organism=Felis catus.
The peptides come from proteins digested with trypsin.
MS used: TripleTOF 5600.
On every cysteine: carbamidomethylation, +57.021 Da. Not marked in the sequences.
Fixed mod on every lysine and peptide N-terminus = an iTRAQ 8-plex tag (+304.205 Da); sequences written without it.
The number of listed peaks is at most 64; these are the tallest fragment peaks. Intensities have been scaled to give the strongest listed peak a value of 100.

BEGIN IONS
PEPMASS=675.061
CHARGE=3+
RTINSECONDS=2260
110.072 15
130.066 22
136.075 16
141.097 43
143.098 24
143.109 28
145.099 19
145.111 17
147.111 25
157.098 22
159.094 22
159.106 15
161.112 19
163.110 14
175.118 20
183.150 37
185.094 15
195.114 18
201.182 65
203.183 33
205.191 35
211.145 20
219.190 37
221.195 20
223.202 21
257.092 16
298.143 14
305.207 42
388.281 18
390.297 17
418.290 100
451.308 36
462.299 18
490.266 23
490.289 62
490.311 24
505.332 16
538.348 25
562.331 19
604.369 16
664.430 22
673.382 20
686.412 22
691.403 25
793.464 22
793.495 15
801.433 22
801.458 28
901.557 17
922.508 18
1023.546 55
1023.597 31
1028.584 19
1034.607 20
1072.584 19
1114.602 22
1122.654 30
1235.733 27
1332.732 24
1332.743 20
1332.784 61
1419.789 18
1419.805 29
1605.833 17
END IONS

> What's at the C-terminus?
R = arginine.

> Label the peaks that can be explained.
418.290	b1
1332.784	y9
1122.654	y7
1419.805	y10
1235.733	y8
691.403	b3
664.430	y3
159.094	imm(W)
175.118	y1
922.508	y5
901.557	b5
390.297	a1
604.369	b2
793.495	y4

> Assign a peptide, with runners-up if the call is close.
IWSPLVTEEGKR, 99%